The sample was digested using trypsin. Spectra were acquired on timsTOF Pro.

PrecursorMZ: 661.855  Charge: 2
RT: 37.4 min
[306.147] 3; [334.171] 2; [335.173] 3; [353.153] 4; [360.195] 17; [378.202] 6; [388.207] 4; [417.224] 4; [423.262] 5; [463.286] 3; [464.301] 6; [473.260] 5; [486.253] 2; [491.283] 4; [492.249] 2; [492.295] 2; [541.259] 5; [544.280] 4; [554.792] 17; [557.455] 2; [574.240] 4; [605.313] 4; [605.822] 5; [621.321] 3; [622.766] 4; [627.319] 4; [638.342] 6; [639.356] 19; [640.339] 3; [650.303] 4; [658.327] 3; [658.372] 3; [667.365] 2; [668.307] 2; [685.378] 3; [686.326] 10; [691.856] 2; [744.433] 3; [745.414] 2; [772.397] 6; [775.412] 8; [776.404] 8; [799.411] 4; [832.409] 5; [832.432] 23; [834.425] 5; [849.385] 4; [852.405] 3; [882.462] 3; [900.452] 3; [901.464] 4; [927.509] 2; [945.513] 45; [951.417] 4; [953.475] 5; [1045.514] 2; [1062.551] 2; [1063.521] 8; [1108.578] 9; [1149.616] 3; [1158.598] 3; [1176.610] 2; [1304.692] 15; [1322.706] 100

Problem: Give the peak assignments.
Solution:
y3	423.26
y5	638.34
y6	775.41
y6^2+	388.21
y7	832.43
y8	945.51
y8^2+	473.26
y9	1108.58
y9^2+	554.79
y10^2+	605.31
b3	378.20
b4	491.28
b6	685.38
b7	772.40
b8	900.45
b9	1063.52
b10	1176.61
y5-NH3	621.32
y8-H2O	927.51
b3-H2O	360.20
b6-H2O	667.37
b8-H2O	882.46
b9-H2O	1045.51
b10-H2O	1158.60
precursor	1322.71
HSQ internal	353.15

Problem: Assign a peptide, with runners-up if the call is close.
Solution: LTYLGHSQYLK
How sure: firm, 99%

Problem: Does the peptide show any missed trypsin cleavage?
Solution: It has none.

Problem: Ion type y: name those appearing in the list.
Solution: y3, y5, y6, y7, y8, y9 and y10.